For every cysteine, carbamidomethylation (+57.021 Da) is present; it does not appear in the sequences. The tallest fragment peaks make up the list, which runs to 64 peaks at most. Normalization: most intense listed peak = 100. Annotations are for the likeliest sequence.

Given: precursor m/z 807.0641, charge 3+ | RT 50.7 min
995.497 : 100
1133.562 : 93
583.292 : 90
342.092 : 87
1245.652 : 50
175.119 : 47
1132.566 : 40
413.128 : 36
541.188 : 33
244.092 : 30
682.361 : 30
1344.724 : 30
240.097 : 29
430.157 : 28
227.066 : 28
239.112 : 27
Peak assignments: 175.119 [y1 +R], 583.292 [y5], 682.361 [y6 +V], 995.497 [y9 +NQA], 1132.566 [y10 +H], 1245.652 [y11 +L], 1344.724 [y12 +V], 244.092 [b2 +QD], 430.157 [b4 +DA], 227.066 [b2-17], 342.092 [b3-17], 413.128 [b4-17], 541.188 [b5-17]
Shortlist:
1. QDDAQQEFLVLHNQAVAHAER	high
PTMs: none | Molecular formula: C103H159N33O35 | Share of listed intensity explained: 81% | Observed mass: 2418.170 Da

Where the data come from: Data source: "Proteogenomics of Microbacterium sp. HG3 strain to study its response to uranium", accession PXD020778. The sample originates from Microbacterium sp. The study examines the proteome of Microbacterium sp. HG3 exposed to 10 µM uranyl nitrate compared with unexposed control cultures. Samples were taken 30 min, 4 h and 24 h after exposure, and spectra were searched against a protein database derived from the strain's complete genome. Sample details: strain: HG3. Protein digestion was performed with trypsin. Spectra from Q Exactive HF.